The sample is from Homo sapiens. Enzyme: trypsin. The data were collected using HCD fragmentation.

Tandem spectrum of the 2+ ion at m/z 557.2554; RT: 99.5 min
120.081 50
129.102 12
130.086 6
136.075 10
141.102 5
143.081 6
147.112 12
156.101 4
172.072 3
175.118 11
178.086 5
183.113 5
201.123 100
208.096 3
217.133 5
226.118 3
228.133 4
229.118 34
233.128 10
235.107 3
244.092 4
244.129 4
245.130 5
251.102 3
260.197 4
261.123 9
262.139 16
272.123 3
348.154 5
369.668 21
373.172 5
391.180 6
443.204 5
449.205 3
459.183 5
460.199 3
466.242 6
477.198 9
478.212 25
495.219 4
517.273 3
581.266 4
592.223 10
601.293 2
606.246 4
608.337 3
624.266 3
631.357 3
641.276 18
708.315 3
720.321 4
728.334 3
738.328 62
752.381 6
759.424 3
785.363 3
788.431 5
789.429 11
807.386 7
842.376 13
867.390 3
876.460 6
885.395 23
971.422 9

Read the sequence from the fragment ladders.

Precursor record: m/z 557.2554 | charge 2+ | neutral mass 1112.496 Da.

The y-ion series, read from the C-terminus, with a start of 19.018 (water plus a proton):
y1 147.112: +128.094 = K
y2 262.139: +115.027 = a gap consistent with D
y3 391.180: +129.041 = E
y4 478.212: +87.032 = S
y5 641.276: +163.064 = Y
y6 738.328: +97.052 = P
y7 885.395: +147.067 = F
Final y -> MH+: 228.11 = a gap, perhaps D + L/I, or E + V, or M + P

From these steps alone: <gap 228.11>FPYSE<gap 115.027>K.

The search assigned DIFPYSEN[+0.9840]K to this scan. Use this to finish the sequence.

- DI: calculated 228.111, observed 228.11
- N[+0.9840]: calculated 115.027, observed 115.027
The peptide's calculated mass is 1112.503 Da.

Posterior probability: 99%
Ion assignments: 201.123 a2+, 738.328 y6+, 120.081 imm. F, 229.118 b2+, 478.212 y4+, 885.395 y7+, 369.668 y6++, 641.276 y5+, 262.139 y2+, 129.102 y1-H2O+, 147.112 y1+, 136.075 imm. Y, 233.128 int PY-CO, 592.223 int PYSEN[+0.9840], 477.198 int PYSE, 261.123 int PY, 391.180 y3+, 130.086 y1-NH3+, 245.130 int FP, 443.204 y7++, 348.154 int PYS, 373.172 y3-H2O+, 217.133 int FP-CO, 495.219 int FPYS, 244.129 y2-H2O+, 720.321 y6-H2O+, 867.390 y7-H2O+, 460.199 y4-H2O+, 251.102 int YS